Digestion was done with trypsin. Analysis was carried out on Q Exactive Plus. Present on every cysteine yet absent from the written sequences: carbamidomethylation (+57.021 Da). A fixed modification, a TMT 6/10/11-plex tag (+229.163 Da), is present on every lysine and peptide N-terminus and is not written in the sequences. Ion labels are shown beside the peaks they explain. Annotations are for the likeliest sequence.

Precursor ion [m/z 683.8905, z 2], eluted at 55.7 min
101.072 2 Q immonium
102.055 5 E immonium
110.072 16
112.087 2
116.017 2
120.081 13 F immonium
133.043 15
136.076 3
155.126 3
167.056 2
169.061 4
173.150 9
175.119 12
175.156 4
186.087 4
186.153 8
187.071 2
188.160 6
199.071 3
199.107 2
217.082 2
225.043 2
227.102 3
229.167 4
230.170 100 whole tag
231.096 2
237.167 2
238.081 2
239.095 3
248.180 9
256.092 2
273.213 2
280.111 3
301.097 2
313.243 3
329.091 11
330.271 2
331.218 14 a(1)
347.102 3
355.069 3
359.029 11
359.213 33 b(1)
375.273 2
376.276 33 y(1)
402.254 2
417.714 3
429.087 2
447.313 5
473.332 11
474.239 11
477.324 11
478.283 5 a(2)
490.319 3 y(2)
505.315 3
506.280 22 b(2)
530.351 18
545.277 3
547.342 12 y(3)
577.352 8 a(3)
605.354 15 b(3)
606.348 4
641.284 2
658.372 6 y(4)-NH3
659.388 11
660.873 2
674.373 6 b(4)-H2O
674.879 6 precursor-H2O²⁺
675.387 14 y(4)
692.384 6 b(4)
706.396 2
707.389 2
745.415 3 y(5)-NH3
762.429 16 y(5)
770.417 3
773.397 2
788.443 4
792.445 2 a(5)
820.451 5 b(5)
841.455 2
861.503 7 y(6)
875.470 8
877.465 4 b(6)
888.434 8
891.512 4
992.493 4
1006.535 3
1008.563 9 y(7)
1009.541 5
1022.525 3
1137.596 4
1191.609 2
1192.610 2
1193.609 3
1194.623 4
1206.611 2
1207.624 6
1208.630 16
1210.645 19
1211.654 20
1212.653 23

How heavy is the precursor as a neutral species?
Result 1365.766 Da; calc: (m/z − 1.00728) × 2.

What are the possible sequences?
- EFVSQGNK (99%)

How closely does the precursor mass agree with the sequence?
Computed m/z 683.8902, giving +0.5 ppm error.